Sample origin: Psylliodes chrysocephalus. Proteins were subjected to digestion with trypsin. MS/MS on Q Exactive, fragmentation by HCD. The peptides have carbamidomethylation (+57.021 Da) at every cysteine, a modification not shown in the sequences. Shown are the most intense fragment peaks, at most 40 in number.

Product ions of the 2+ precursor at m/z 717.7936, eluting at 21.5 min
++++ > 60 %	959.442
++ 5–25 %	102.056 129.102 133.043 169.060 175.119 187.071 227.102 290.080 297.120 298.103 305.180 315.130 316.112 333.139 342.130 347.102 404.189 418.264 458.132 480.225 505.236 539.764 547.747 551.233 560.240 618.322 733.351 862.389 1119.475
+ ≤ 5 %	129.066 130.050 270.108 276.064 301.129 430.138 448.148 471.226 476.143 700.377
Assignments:
ion	m/z
a1	102.056
imm C(cam)	133.043
b2-H2O	169.060
y1	175.119
b2	187.071
PE internal	227.102
EC internal	290.080
b3-H2O	298.103
b3	316.112
PED internal	342.130
GEC internal	347.102
y4	404.189
a4	448.148
b4-H2O	458.132
b4	476.143
y9++	480.225
y5	505.236
y10-H2O++	551.233
y10++	560.240
y6	618.322
y7	733.351
y8	862.389
y9	959.442
y10	1119.475
Candidates:
- EGECPEDLTGGDR (99%)
Elemental formula: C55H87N17O26S; Calculated monoisotopic mass: 1433.5729 Da; Precursor error: -0.2 ppm; Matched intensity: 80%; Source protein: Protein sleepless (PSYICH_LOCUS7702, A0A9P0CND8); Location: 119-131; Taxon: Psylliodes chrysocephalus; Neutral mass: 1433.573 Da